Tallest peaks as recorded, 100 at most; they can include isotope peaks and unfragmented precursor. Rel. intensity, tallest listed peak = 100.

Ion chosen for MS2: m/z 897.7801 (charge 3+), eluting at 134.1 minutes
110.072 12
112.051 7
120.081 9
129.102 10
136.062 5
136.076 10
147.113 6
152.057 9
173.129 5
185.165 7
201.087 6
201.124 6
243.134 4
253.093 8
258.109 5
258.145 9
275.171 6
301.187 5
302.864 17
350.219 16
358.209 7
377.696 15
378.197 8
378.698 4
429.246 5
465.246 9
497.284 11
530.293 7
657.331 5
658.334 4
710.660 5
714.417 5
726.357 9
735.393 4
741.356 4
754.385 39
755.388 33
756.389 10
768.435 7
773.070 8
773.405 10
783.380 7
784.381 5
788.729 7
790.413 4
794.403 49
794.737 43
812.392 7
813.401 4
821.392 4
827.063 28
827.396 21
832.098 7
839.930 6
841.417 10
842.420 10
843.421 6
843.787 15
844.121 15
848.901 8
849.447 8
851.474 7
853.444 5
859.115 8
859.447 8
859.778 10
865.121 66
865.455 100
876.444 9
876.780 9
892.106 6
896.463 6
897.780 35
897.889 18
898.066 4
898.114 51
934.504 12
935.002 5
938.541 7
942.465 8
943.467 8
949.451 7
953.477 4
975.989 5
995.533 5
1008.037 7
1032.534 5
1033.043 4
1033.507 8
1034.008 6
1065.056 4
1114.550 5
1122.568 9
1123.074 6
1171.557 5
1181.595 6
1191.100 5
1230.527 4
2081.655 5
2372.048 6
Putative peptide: VIHDNFGIVEGLM(+15.99)TTVHAITAT(+79.97)QK
Probability: 95%
Next best: none close
Elemental formula: C115H188N31O39PS
Precursor mass error: +1.7 ppm
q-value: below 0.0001
Protein's organism: Homo sapiens
Precursor neutral mass: 2690.318 Da
Ion assignments:
147.113,y1 +K
275.171,y2 +Q
741.356,y6
812.392,y7 +A
949.451,y8 +H
848.901,y15^2
1171.557,y21^2
827.063,y22^3 +H
350.219,b3 +VIH
465.246,b4 +D
726.357,b6 +NF
783.380,b7 +G
995.533,b9 +IV
1181.595,b11 +EG
975.989,b18^2
1032.534,b19^2 +I
129.102,y1-18
258.145,y2-17
358.209,y3-98
429.246,y4-98
530.293,y5-98
714.417,y7-98
851.474,y8-98
735.393,y14-98^2
849.447,y16-98^2
934.504,y18-98^2
1008.037,y19-98^2
1065.056,y20-98^2
1122.568,y21-98^2
1191.100,y22-98^2
185.165,a2
755.388,a7
865.121,precursor-98^3
876.444,precursor-64^3
892.106,precursor-17^3
897.780,precursor^3
173.129,internal-TV-28
201.124,internal-TV
253.093,internal-HD
110.072,immonium H
120.081,immonium F
756.389,a7 isotope
784.381,b7 isotope
813.401,y7 isotope
827.396,y22^3 isotope
865.455,precursor-98^3 isotope
876.780,precursor-64^3 isotope
898.114,precursor^3 isotope
935.002,y18-98^2 isotope
1033.043,b19^2 isotope
1123.074,y21-98^2 isotope

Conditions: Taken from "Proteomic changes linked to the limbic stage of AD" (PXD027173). Sample species: Homo sapiens. Sample conditions: material: brain tissue, entorhinal cortex; clinical group: Alzheimer's disease (Braak stage III-IV); extract: Fe(III)-IMAC phosphopeptide enrichment. Digested with trypsin. Instrument and fragmentation method: Q Exactive HF, HCD.